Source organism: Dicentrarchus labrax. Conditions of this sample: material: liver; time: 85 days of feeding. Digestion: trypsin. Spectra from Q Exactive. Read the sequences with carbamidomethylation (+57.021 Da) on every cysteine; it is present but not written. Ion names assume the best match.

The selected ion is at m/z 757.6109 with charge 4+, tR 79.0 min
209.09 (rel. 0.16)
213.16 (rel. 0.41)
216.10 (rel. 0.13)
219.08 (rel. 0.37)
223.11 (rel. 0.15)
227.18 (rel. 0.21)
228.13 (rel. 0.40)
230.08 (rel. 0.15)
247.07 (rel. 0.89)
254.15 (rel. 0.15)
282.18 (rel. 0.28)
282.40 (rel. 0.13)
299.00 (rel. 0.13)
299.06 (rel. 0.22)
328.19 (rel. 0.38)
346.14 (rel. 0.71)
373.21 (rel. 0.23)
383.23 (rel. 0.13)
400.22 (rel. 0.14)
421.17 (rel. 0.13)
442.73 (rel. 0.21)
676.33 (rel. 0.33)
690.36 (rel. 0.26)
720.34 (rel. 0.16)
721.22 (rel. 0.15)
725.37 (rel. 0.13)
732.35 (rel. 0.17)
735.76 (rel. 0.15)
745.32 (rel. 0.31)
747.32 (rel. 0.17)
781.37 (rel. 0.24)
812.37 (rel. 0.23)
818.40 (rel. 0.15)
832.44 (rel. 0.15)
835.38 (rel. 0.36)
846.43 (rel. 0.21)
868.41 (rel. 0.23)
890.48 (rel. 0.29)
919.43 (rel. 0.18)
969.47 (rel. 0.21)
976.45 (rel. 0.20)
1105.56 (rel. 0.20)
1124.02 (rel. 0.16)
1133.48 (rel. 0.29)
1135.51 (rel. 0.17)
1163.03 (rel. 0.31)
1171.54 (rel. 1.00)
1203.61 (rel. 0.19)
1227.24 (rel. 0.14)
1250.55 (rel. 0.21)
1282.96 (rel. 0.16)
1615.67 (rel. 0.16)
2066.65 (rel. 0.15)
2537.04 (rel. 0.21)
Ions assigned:
  213.16 b2
  328.19 b3
  346.14 int(VDM)
  690.36 y5
  781.37 y20+++
  890.48 y7
  1105.56 y9
  1163.03 y20-NH3++
  1171.54 y20++
Top candidate: LVDMVQPSQDEDRHSNASQSLCEIIR
Confidence: weak, 60%
Competing matches: n/a